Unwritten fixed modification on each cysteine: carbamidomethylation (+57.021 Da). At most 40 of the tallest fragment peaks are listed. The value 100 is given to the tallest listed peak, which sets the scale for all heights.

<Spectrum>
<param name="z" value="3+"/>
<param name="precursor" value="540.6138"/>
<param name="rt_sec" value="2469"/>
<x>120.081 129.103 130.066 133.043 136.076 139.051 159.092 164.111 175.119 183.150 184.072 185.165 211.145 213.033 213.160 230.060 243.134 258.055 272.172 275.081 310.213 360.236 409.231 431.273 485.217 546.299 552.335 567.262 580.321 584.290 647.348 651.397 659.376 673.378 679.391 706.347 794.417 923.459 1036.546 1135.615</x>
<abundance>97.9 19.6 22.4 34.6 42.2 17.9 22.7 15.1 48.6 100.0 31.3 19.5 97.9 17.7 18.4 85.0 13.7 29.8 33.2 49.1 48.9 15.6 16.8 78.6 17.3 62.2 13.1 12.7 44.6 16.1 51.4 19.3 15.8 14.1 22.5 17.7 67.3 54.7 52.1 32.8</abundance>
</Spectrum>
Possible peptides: {"CNPLVLEFTDAGKR": "strong, 90%", "CNPLVLEFTDAGRK": "very weak, 10%"}
Monoisotopic mass: 1618.8137 Da
Error: +3.6 ppm
Explained intensity: 69%
Bonds covered: 10 of 13
Source protein: Putative envelope protein (env, G4V4Z0)
Location: 185-198
Measured neutral mass: 1618.820 Da
Order not shown by the fragments: C1-N2, P3-L4, G12-K13
Peak labels under the best match:
- 120.081: immonium F
- 133.043: a1
- 175.119: y1
- 183.150: int. PL-CO
- 185.165: int. LV-CO
- 211.145: int. PL
- 213.160: int. LV
- 243.134: int. LE
- 258.055: b2-NH3
- 275.081: b2
- 310.213: int. PLV
- 360.236: y3
- 431.273: y4
- 485.217: b4
- 546.299: y5
- 567.262: b5-NH3
- 584.290: b5
- 647.348: y6
- 673.378: y12(2+)
- 794.417: y7
- 923.459: y8
- 1036.546: y9
- 1135.615: y10

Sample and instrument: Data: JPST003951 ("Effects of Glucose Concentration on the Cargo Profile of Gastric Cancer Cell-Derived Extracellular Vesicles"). Sampled organism(s): Mus musculus. Sample conditions: strain: GAN-KP gastric cancer cells; material: extracellular vesicles from conditioned medium. Proteolysis was carried out with trypsin. The instrument in this experiment was Q Exactive.